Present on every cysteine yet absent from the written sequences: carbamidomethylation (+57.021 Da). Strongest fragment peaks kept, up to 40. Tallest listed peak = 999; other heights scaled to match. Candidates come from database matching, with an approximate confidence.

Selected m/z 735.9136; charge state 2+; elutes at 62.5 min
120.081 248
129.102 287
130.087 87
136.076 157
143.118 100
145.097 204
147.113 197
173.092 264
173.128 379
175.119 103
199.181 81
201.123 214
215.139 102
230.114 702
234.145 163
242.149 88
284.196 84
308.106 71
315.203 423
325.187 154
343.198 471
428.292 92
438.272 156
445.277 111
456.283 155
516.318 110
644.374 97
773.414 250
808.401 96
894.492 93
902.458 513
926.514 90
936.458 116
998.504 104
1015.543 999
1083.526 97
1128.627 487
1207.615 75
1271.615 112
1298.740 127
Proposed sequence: TAGLILEEQANALK
Confidence in the match: very high
Modifications: none
Molecular formula: C64H111N17O22
Theoretical neutral mass: 1469.8090 Da
Precursor error: +2.5 ppm
Backbone bonds with an ion: 10 of 13
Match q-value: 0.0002
Taxon: Stylophora pistillata
Neutral mass: 1469.813 Da
Order taken from the database: T1-A2, N11-L13
Peaks accounted for:
120.081 248 n/a
129.102 287 y1-18
130.087 87 y1-17
136.076 157 n/a
143.118 100 n/a
145.097 204 a2
147.113 197 y1
173.092 264 b2
173.128 379 n/a
175.119 103 n/a
199.181 81 n/a
201.123 214 n/a
215.139 102 n/a
230.114 702 b3
234.145 163 n/a
242.149 88 AGL internal
284.196 84 GLI internal
308.106 71 n/a
315.203 423 a4
325.187 154 b4-18
343.198 471 b4
428.292 92 n/a
438.272 156 b5-18
445.277 111 y4
456.283 155 b5
516.318 110 y5
644.374 97 y6
773.414 250 y7
808.401 96 n/a
894.492 93 n/a
902.458 513 y8
926.514 90 n/a
936.458 116 n/a
998.504 104 n/a
1015.543 999 y9
1083.526 97 n/a
1128.627 487 y10
1207.615 75 n/a
1271.615 112 n/a
1298.740 127 y12

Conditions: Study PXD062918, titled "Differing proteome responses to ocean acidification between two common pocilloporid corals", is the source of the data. The sample material stems from Stylophora pistillata. The study asks how two pocilloporid corals, Stylophora pistillata and Pocillopora damicornis, adjust their proteomes to ocean acidification. Colonies were kept for about two months in seawater at control (~480 ppm), moderate (~940 ppm) or high (~2800 ppm) pCO2, and whole-body tissue was analysed by label-free quantitative proteomics with three or more replicates per species and treatment. Recorded for this sample: material: whole body tissue; treatment: seawater pCO2 ~480 ppm (control); time: 62 days; medium: seawater at 28 C; method: Q Exactive HF, label-free. Proteins were cut into peptides with trypsin. How were the ions fragmented? By HCD.